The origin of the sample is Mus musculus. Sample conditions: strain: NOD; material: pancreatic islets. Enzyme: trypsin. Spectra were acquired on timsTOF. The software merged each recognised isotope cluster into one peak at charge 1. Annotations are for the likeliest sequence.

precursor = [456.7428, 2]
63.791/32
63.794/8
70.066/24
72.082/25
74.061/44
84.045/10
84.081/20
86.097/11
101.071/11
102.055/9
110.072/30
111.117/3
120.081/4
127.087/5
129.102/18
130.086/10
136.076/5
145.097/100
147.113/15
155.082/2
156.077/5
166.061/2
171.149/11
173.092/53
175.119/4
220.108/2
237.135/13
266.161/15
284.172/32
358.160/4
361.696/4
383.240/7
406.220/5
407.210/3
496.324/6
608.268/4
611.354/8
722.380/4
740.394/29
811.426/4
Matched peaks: y1 at 147.113, y2 at 284.172, y3 at 383.240, y4 at 496.324, y5 at 611.354, y6 at 740.394, y7 at 811.426, y7²⁺ at 406.220, b2 at 173.092, y1-H2O at 129.102, y1-NH3 at 130.086, y2-H2O at 266.161, y6-H2O at 722.380, y6-H2O²⁺ at 361.696, b2-H2O at 155.082, a1 at 74.061, a2 at 145.097, int. VH at 237.135, int. EDI at 358.160, Imm-V at 72.082, Imm-E-H2O at 84.045, Imm-K-NH3 at 84.081, Imm-L/I at 86.097, Imm-E at 102.055, Imm-H at 110.072
Candidates, best first:
  TAEDIVHK | 0.99
Modified residues: none | Theoretical neutral mass: 911.4712 Da | Matched intensity: 79% | Backbone bonds with an ion: 7 of 7 | Protein: Secretogranin-3 (Scg3, P47867) | Protein's organism: Mus musculus | Neutral mass: 911.471 Da | Cleavage: one end was not made by the enzyme | Residues the ladder does not order: none